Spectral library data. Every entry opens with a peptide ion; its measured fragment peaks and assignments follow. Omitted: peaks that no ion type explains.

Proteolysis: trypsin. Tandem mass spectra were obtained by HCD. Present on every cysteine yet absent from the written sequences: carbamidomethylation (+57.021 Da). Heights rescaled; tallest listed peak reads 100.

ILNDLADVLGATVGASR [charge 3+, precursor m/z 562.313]
158.093 [3] "y1-NH3"
171.113 [3] "int(LG)"
173.128 [7] "int(TV-CO)"
175.119 [8] "y1"
199.180 [19] "a2"
201.123 [5] "int(TV)"
212.103 [7] "int(GAT-H2O)"
227.175 [10] "b2"
228.134 [3] "int(LN)"
230.077 [6] "int(ND)"
230.113 [4] "int(GAT)"
245.122 [5] "y2-NH3"
262.151 [3] "y2"
286.139 [4] "int(ADV)"
300.154 [5] "int(DLA)"
333.188 [6] "y3"
341.220 [3] "b3"
343.161 [17] "int(LND)"
350.692 [3] "y8-H2O(2+)"
373.183 [6] "y4-NH3"
390.209 [77] "y4"
399.224 [4] "int(LADV)"
414.196 [5] "int(NDLA)"
415.181 [4] "int(DLAD)"
439.219 [3] "b4-NH3"
456.245 [14] "b4"
489.277 [32] "y5"
541.337 [3] "a5"
569.329 [7] "b5"
590.325 [35] "y6"
623.338 [3] "b6-NH3"
640.365 [3] "b6"
643.350 [3] "y7-H2O"
661.363 [16] "y7"
700.372 [17] "y8-H2O"
718.384 [100] "y8"
737.388 [3] "b7-H2O"
738.370 [4] "b7-NH3"
755.393 [25] "b7"
813.457 [9] "y9-H2O"
831.468 [19] "y9"
836.445 [3] "b8-H2O"
837.437 [9] "b8-NH3"
854.461 [14] "b8"
930.531 [3] "y10"
1045.567 [3] "y11"
1098.589 [3] "y12-H2O"
1116.596 [3] "y12"
Certainty: almost certain, 99%

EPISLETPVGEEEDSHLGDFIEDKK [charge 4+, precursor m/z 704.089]
147.113 [22] "y1"
159.076 [13] "int(GE-CO)"
169.134 [42] "int(PV-CO)"
173.129 [29] "int(IS-CO)"
183.112 [13] "int(IS-H2O)"
187.071 [21] "int(GE)"
197.128 [15] "int(PV)"
201.123 [21] "int(IS)"
209.091 [23] "b2-H2O"
231.098 [10] "int(ET)"
244.130 [13] "int(DK)"
275.208 [47] "y2"
330.166 [13] "int(SLE)"
381.214 [10] "y6-H2O(2+)"
390.233 [17] "y3"
409.208 [29] "b4-H2O"
431.213 [10] "int(SLET)"
519.279 [15] "y4"
522.293 [13] "b5-H2O"
540.305 [11] "b5"
644.828 [18] "y11(2+)"
651.337 [15] "b6-H2O"
669.342 [18] "b6"
681.990 [12] "y18(3+)"
682.322 [25] "y18(3+)+i"
752.383 [52] "b7-H2O"
766.862 [13] "y13(2+)"
770.392 [55] "b7"
779.431 [25] "y6"
831.389 [22] "y14(2+)"
915.411 [12] "y16-H2O(2+)"
924.417 [100] "y16(2+)"
951.478 [50] "y8"
973.952 [29] "y17(2+)"
1022.481 [30] "y18(2+)"
1064.562 [26] "y9"
1201.625 [10] "y10"
1288.669 [12] "y11"
Certainty: almost certain, 99%

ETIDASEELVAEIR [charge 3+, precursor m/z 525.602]
158.092 [4] "y1-NH3"
171.113 [4] "int(VA)"
175.119 [35] "y1"
187.144 [5] "int(TI-CO)"
197.128 [4] "int(TI-H2O)"
213.087 [8] "b2-H2O"
215.139 [4] "int(TI)"
217.082 [4] "int(SE)"
243.135 [4] "int(EL)"
271.177 [8] "y2-NH3"
288.203 [47] "y2"
294.181 [6] "y5(2+)"
326.171 [7] "b3-H2O"
346.123 [5] "int(SEE)"
417.247 [20] "y3"
441.199 [16] "b4-H2O"
459.206 [5] "b4"
479.767 [4] "y8(2+)"
488.282 [100] "y4"
512.237 [7] "b5-H2O"
587.352 [79] "y5"
599.260 [4] "b6-H2O"
700.434 [21] "y6"
829.479 [6] "y7"
857.351 [7] "b8-H2O"
875.365 [7] "b8"
Certainty: almost certain, 99%

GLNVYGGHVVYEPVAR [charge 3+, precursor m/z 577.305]
143.118 [81] "a2"
171.113 [44] "b2"
175.118 [29] "y1"
221.641 [6] "y4(2+)"
252.109 [12] "int(GGH)"
285.154 [43] "b3"
351.179 [12] "int(GGHV)"
415.172 [31] "int(YGGH)"
425.250 [12] "y4-NH3"
442.277 [70] "y4"
535.296 [11] "y9(2+)"
571.317 [8] "y5"
592.317 [25] "y11(2+)"
673.847 [26] "y12(2+)"
674.347 [38] "y12(2+)+i"
734.383 [78] "y6"
780.413 [12] "y14(2+)"
833.453 [100] "y7"
932.523 [54] "y8"
Certainty: almost certain, 99%

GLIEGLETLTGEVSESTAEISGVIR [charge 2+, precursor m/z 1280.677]
171.112 [4] "b2"
175.119 [8] "y1"
215.138 [4] "int(TL)"
243.134 [9] "int(IE)"
284.199 [6] "b3"
300.155 [20] "int(IEG)"
442.268 [4] "a5"
444.298 [6] "y4"
452.254 [5] "b5-H2O"
470.263 [16] "b5"
531.328 [25] "y5"
555.349 [5] "a6"
583.347 [7] "b6"
644.412 [21] "y6"
694.385 [5] "b7-H2O"
712.392 [4] "b7"
773.451 [15] "y7"
795.418 [9] "b8-H2O"
813.437 [6] "b8"
844.487 [7] "y8"
945.529 [7] "y9"
1032.575 [28] "y10"
1161.609 [8] "y11"
1195.619 [6] "y23(2+)"
1248.645 [78] "y12"
1347.701 [37] "y13"
1476.747 [21] "y14"
1533.779 [84] "y15"
1634.824 [100] "y16"
1747.893 [39] "y17"
1848.976 [35] "y18"
1978.006 [23] "y19"
Certainty: almost certain, 99%

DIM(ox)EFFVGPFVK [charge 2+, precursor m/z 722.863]
147.113 [19] "y1"
155.081 [4] "int(GP)"
201.123 [84] "a2"
217.133 [7] "int(PF-CO)"
229.118 [37] "b2"
245.128 [11] "int(PF)"
246.182 [16] "y2"
249.090 [14] "int(M(ox)E-CO)"
254.150 [3] "int(VGP)"
259.074 [15] "int(M(ox)E-H2O)"
277.086 [44] "int(M(ox)E)"
277.116 [4] "int(EF)"
302.151 [26] "int(GPF)"
312.155 [15] "b3-CH4SO"
344.197 [4] "int(PFV)"
358.142 [3] "b3-H2O"
376.153 [42] "b3"
393.251 [3] "y3"
401.215 [14] "int(FVGP)"
424.150 [22] "int(M(ox)EF)"
441.201 [3] "b4-CH4SO"
472.294 [3] "y4-H2O"
490.303 [38] "y4"
505.192 [19] "b4"
547.324 [100] "y5"
588.270 [4] "b5-CH4SO"
646.392 [55] "y6"
652.265 [8] "b5"
735.334 [4] "b6-CH4SO"
793.462 [68] "y7"
891.421 [3] "b8-CH4SO"
940.527 [55] "y8"
1069.569 [42] "y9"
1152.609 [13] "y10-CH4SO"
1216.606 [12] "y10"
Certainty: almost certain, 99%